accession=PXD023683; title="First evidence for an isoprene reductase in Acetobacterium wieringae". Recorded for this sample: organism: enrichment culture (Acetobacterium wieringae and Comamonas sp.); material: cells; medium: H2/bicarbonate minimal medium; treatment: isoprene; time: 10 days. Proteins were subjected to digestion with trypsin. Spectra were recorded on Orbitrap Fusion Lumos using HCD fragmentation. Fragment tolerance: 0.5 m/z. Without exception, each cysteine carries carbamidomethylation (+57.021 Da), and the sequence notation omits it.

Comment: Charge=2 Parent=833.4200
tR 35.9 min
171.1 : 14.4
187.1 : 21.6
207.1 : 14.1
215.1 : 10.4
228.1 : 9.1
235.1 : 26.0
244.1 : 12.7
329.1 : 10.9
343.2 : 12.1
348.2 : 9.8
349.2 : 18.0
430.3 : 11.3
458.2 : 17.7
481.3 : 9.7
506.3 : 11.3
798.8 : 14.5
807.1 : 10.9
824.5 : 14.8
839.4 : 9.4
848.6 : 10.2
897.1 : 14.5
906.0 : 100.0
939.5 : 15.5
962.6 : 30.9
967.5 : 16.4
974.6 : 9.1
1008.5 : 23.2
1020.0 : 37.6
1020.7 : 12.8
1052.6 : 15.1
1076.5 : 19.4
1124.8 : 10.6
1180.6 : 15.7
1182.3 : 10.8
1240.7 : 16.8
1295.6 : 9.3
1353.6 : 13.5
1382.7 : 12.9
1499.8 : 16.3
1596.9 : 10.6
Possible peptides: {"LGLSDGAIDTLEGYNK": "90%"}
Modifications: none; Molecular formula: C72H116N18O27; Calculated monoisotopic mass: 1664.8257 Da; Explained intensity: 15%; Bonds covered: 7 of 15; Observed mass: 1664.825 Da
Labelled peaks: 481.3 (y4+); 939.5 (y8+); 1052.6 (y9+); 1180.6 (y11+); 1295.6 (y12+); 1382.7 (y13+); 171.1 (b2+); 244.1 (y2-NH3+)